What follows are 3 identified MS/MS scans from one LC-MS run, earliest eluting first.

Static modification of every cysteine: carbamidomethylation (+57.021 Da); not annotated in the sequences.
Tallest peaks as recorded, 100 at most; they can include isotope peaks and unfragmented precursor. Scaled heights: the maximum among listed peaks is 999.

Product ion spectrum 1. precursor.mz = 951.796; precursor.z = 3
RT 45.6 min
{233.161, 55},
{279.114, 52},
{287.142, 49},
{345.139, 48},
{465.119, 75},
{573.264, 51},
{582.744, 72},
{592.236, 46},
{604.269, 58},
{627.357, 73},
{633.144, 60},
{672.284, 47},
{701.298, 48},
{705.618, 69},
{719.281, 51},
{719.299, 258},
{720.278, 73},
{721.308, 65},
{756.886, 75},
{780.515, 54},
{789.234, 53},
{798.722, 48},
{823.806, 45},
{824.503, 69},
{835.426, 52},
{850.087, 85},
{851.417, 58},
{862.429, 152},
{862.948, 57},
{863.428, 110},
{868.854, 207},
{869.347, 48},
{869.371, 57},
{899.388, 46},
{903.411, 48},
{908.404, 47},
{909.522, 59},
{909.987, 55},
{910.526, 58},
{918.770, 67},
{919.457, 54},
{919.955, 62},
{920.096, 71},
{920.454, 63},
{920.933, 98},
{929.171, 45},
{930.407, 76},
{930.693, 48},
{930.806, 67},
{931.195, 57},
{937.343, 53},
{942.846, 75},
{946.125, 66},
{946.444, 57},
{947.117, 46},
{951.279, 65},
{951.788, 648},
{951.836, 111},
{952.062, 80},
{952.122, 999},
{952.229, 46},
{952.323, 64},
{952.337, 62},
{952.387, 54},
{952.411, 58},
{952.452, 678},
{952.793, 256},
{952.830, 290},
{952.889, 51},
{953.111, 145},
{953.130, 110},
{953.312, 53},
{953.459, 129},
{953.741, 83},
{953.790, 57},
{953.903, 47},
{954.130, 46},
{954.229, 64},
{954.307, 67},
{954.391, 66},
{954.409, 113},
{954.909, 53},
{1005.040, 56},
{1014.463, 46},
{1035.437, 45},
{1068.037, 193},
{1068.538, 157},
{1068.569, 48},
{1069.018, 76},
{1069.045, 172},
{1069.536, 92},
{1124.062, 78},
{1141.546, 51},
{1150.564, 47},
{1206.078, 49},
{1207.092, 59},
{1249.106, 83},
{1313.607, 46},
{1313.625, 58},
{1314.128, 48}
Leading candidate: VEGASM(+15.99)QPSLNPGGSQSSDVVLLNHWK
How sure: 90%
Competing matches: none in contention
Share of listed intensity explained: 33%
Cleavages seen: 7 of 26
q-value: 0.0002
Stretches of unproven order: E2-A4, S5-Q7, P8-L10, P12-G14, S15-V20, V21-K27
What each peak is:
952.122: p^3 iso1
951.788: p^3
719.299: b7
1068.037: y20^2
1069.045: y20^2 iso2
1068.538: y20^2 iso1
862.429: y16^2
1249.106: y23^2
756.886: y13^2
918.770: y26^3
946.125: p-NH3^3
920.454: y17^2 iso2
919.955: y17^2 iso1
909.522: y7
910.526: y7 iso1
919.457: y17^2
701.298: b7-H2O

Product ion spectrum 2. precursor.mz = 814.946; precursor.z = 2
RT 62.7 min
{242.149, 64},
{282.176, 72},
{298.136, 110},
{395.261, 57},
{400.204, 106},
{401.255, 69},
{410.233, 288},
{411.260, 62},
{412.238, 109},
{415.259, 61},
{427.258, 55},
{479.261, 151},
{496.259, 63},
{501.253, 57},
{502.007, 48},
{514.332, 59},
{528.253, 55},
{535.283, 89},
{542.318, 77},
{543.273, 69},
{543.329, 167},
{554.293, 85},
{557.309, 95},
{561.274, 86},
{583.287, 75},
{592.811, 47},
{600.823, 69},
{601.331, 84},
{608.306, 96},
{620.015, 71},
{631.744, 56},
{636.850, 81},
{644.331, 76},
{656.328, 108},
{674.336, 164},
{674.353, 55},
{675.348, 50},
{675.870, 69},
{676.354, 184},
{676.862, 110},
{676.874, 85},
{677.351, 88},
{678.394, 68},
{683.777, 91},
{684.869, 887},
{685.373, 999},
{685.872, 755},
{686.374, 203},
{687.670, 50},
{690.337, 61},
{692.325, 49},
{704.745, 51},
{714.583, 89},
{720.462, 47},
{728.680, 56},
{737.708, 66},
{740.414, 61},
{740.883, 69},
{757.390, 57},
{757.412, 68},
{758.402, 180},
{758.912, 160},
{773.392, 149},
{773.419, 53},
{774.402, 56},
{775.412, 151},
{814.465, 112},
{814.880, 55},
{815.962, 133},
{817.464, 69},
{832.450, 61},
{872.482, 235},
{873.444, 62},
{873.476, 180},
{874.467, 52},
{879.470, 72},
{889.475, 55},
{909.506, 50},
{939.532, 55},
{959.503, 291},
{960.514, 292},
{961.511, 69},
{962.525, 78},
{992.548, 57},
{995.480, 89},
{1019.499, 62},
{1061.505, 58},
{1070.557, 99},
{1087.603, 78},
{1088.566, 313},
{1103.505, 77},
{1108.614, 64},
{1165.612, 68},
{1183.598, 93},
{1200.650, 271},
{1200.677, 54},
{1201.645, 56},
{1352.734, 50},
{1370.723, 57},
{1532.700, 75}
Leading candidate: LFPALQSVVNQAVDK
How sure: 99%
Competing matches: none in contention
Share of listed intensity explained: 44%
Cleavages seen: 7 of 14
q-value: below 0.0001
Stretches of unproven order: P3-A4, L5-Q6, N10-K15
What each peak is:
685.373: y13^2 iso1
684.869: y13^2
685.872: y13^2 iso2
960.514: y9 iso1
959.503: y9
1200.650: y11
872.482: y8
686.374: y13^2 iso3
676.354: y13-NH3^2
758.402: y14^2
676.862: y13-NH3^2 iso1
656.328: y6-H2O
1070.557: y10-NH3
535.283: y10-H2O^2
600.823: y11^2
543.273: y5-NH3
675.870: y13-H2O^2
961.511: y9 iso2
757.412: b7
1201.645: y11 iso1
674.353: y6
773.419: y7

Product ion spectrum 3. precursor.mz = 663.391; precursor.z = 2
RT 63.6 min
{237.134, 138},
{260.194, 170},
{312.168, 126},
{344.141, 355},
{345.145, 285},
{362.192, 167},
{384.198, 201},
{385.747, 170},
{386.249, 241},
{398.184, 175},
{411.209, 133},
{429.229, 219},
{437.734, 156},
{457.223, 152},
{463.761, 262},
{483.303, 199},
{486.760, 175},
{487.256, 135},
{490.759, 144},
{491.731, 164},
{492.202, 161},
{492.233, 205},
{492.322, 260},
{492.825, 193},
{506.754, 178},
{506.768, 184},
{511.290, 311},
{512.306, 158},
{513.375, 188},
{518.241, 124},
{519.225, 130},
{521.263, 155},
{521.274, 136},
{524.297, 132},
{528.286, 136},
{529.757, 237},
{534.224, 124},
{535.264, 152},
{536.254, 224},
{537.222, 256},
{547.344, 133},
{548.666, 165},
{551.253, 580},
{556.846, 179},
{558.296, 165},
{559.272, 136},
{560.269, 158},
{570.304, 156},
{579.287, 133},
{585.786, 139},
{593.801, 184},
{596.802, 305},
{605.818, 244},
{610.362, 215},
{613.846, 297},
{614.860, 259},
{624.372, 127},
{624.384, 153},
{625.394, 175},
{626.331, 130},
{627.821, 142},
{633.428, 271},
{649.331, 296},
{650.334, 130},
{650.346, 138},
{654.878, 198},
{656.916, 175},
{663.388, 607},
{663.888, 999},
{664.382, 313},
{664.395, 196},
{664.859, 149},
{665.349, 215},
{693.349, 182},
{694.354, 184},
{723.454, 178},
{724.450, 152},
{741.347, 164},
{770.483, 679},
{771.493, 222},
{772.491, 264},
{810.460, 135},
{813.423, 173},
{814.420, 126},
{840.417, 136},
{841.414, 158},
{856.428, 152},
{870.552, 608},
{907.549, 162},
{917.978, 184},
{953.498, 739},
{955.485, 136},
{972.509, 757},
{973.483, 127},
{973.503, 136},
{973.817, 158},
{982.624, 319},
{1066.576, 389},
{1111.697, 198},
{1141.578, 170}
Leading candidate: VDELVHFLLLK
How sure: 99%
Competing matches: none in contention
Share of listed intensity explained: 22%
Cleavages seen: 7 of 10
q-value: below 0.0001
Stretches of unproven order: V1-E3, L10-K11
What each peak is:
953.498: b8
770.483: y6
663.388: p^2
1066.576: b9
344.141: b3
982.624: y8
633.428: y5
771.493: y6 iso1
429.229: a4
483.303: y8-NH3^2
654.878: p-NH3^2
693.349: b6
260.194: y2
385.747: y6^2
457.223: b4
840.417: b7

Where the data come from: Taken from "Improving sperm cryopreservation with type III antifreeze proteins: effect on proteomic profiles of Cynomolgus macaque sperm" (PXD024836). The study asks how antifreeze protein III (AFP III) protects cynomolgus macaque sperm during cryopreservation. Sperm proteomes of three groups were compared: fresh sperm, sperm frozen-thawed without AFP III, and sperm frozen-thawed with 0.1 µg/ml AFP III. Experimental condition: organism: Macaca fascicularis; material: sperm. Proteolysis was carried out with trypsin. Instrument = timsTOF Pro.